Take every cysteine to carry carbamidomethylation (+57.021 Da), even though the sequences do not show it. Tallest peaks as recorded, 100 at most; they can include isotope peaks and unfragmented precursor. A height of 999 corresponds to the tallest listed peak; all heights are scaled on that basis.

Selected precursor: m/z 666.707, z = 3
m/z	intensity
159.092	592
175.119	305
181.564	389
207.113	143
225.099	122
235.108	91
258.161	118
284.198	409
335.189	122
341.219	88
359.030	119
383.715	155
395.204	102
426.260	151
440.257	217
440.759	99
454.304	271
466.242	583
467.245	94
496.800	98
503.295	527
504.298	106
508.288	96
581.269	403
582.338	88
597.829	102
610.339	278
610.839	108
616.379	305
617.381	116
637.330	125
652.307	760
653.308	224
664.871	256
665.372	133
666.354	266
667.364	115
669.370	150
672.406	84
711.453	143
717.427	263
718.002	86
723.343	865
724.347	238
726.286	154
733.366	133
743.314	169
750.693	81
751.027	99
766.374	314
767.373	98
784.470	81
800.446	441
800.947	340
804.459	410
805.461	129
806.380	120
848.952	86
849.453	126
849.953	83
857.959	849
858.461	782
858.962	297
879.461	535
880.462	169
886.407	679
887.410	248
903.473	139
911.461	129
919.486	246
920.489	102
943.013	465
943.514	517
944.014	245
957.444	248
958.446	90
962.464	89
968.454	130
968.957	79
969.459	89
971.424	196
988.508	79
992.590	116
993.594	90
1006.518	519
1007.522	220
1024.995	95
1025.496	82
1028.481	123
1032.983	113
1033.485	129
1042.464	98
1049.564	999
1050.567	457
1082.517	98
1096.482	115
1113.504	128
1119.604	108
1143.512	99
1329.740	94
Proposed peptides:
1. LK[Acetyl]DNRPLLSDSTISQLR (near certain, 98%)
Formula: C85H148N26O29
Monoisotopic mass: 1997.0906 Da
Share of listed intensity explained: 40%
Backbone bonds with an ion: 13 of 16
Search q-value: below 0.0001
Protein match: Cullin-associated NEDD8-dissociated protein 1 homolog (LAG2, Q92325)
Species: Saccharomyces cerevisiae
Marked peaks: 175.119 [y1], 284.198 [b2], 335.189 [b5 2+], 383.715 [b6 2+], 440.257 [b7 2+], 440.759 [b7 2+ isotope], 496.800 [b8 2+], 503.295 [y4], 504.298 [y4 isotope], 597.829 [b10 2+], 616.379 [y5], 617.381 [y5 isotope], 669.370 [b5], 717.427 [y6], 800.446 [y14 2+], 800.947 [y14 2+ isotope], 804.459 [y7], 805.461 [y7 isotope], 848.952 [y15-H2O 2+], 849.453 [y15-NH3 2+], 849.953 [y15-NH3 2+ isotope], 857.959 [y15 2+], 858.461 [y15 2+ isotope], 858.962 [y15 2+ 2nd isotope], 919.486 [y8], 920.489 [y8 isotope], 943.013 [y16 2+], 943.514 [y16 2+ isotope], 944.014 [y16 2+ 2nd isotope], 988.508 [y9-H2O], 992.590 [b8], 993.594 [b8 isotope], 1006.518 [y9], 1007.522 [y9 isotope], 1119.604 [y10], 1329.740 [y12]

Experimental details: Origin (species): Saccharomyces cerevisiae. Sample conditions: material: cells; medium: medium lacking leucine and uracil. Peptides were generated by digestion with trypsin. MS2 spectra: HCD, acquired on Orbitrap Eclipse.